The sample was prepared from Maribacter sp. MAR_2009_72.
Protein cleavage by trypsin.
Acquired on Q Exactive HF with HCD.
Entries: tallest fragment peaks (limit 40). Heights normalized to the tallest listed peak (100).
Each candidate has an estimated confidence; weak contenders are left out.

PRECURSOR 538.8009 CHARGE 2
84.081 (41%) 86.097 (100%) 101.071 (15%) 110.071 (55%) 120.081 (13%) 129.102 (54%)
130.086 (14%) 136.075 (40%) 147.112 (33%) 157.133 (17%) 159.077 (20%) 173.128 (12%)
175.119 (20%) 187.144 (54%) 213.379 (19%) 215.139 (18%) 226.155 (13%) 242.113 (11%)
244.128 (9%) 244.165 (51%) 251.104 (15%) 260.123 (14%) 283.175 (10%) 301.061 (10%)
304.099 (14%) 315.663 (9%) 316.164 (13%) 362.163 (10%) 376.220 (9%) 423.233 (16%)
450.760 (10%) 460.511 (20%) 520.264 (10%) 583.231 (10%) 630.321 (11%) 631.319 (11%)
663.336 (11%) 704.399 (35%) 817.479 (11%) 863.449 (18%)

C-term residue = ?
Lysine (K)

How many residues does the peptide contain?
10 residues.

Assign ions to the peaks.
147.112 = y1 +K; 376.220 = y3 +TQ; 704.399 = y6 +TNI; 817.479 = y7 +L; 159.077 = b2 +TG; 260.123 = b3 +T; 129.102 = y1-18; 130.086 = y1-17; 450.760 = y8-18^2; 242.113 = b3-18; 84.081 = immonium K-17; 86.097 = immonium L/I; 101.071 = immonium Q

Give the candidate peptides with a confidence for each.
TGTLTNITQK, 99%

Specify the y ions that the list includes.
y1, y3, y6 and y7.

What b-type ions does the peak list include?
b2 and b3.

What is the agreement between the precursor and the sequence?
Calculation gives m/z 538.8009, hence an error of -0.1 ppm.